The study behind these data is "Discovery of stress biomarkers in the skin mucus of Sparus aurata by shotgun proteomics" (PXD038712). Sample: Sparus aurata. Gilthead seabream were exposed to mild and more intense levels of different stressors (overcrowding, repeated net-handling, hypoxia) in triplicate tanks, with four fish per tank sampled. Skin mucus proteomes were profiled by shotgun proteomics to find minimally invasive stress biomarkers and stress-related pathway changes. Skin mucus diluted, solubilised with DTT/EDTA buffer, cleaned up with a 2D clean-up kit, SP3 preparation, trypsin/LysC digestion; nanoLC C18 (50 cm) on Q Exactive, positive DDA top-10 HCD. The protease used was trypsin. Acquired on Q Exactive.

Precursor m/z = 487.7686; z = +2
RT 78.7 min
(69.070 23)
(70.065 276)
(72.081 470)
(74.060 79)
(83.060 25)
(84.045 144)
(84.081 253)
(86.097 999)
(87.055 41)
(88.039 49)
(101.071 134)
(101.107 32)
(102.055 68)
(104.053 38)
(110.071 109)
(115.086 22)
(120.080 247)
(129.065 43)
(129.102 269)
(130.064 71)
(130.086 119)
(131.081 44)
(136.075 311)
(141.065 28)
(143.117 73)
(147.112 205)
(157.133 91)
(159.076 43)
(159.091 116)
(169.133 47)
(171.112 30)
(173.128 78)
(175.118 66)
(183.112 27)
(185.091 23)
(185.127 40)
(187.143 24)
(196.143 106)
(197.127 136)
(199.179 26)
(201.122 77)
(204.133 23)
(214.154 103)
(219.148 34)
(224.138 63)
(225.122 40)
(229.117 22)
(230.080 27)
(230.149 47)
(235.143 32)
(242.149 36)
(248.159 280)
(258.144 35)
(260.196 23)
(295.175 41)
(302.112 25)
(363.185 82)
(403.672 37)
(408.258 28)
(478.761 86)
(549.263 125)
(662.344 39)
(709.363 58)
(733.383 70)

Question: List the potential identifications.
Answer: QLALWDTK - near certain

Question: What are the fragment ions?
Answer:
immonium T: 74.060
immonium Q-NH3: 84.045
immonium K-NH3: 84.081
immonium L/I: 86.097
immonium D: 88.039
a1: 101.071
immonium K: 101.107
y1-H2O: 129.102
y1-NH3: 130.086
y1: 147.112
int(LA-CO): 157.133
immonium W: 159.091
int(LA): 185.127
a2: 214.154
b2-H2O: 224.138
b2-NH3: 225.122
y2-H2O: 230.149
b2: 242.149
y2: 248.159
b3-H2O: 295.175
int(WD): 302.112
y3: 363.185
b4-H2O: 408.258
precursor-H2O²⁺: 478.761
y4: 549.263
y5: 662.344
b6-H2O: 709.363
y6: 733.383